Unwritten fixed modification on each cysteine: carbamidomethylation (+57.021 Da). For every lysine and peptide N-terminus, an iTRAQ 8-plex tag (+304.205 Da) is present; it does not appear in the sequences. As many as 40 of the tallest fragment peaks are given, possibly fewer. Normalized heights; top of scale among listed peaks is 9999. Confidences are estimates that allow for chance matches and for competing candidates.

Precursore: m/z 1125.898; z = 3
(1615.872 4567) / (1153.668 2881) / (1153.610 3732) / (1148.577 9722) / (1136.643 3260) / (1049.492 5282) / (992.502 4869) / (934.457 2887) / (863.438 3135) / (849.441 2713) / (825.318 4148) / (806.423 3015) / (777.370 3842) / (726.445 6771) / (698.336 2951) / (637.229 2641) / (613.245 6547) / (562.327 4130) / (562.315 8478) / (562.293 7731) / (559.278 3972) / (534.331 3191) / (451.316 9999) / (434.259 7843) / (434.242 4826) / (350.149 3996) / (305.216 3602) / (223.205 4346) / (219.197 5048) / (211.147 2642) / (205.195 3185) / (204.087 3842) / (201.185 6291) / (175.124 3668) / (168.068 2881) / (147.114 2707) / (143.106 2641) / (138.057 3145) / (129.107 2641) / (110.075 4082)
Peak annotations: 434.26 (b1+), 451.32 (y1+), 562.32 (b2+), 613.25 (PLDGDD internal), 726.45 (y3+), 777.37 (PDHIQW internal), 806.42 (b4+), 992.50 (b6+), 1136.64 (y6-NH3+), 1148.58 (b8+), 1153.67 (y6+), 1615.87 (y10+)
Candidate: EQPFGEGVPLDGDDPDHIQWIFQK (confidence 0.90)
Modified residues: only the fixed ones | Calculated monoisotopic mass: 3374.7033 Da | Taxon: Felis catus | Neutral mass: 3374.672 Da

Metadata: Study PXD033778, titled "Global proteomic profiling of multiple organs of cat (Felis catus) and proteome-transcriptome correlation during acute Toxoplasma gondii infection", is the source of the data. Species of origin: Felis catus. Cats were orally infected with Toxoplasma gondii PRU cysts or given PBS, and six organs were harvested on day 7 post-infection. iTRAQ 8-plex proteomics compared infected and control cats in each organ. Protease used: trypsin. Tandem mass spectra were obtained on TripleTOF 5600.